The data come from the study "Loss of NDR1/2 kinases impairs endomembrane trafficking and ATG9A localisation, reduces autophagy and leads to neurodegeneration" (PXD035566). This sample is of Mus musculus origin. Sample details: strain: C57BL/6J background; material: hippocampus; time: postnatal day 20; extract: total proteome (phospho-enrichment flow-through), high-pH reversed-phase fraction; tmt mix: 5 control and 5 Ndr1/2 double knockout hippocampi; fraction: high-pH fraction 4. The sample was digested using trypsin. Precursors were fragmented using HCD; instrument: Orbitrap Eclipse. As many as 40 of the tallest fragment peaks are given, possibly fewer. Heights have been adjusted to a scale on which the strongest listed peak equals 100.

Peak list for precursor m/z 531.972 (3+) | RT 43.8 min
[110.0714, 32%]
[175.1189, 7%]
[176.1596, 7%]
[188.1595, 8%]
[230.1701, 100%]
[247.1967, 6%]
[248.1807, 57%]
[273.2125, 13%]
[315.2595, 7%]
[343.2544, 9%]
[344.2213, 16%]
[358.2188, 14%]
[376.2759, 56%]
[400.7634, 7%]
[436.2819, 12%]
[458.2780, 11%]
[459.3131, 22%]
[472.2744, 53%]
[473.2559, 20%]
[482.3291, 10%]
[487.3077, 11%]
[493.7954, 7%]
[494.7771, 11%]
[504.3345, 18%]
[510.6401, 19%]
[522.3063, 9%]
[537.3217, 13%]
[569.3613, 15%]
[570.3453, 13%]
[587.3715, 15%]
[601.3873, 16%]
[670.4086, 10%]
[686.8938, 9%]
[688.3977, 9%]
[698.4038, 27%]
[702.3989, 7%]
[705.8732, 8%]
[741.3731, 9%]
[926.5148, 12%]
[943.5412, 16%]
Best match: [TMT6plex]-LRSELDQM[Oxidation]K[TMT6plex], more likely than not, 75% or [TMT6plex]-LRSELDM[Oxidation]QK[TMT6plex], less likely, 25%
The order of two neighbouring residues is in doubt.
Marked peaks for the leading candidate: 230.1701 whole tag, 315.2595 a1, 343.2544 b1, 358.2188 b4^2, 376.2759 y1, 459.3131 y2-CH4SO, 472.2744 b6^2, 482.3291 b2-NH3, 510.6401 p-CH4SO^3, 569.3613 b3-NH3, 587.3715 y3-CH4SO, 698.4038 b4-NH3, 702.3989 y4-CH4SO, 926.5148 b6-NH3, 943.5412 b6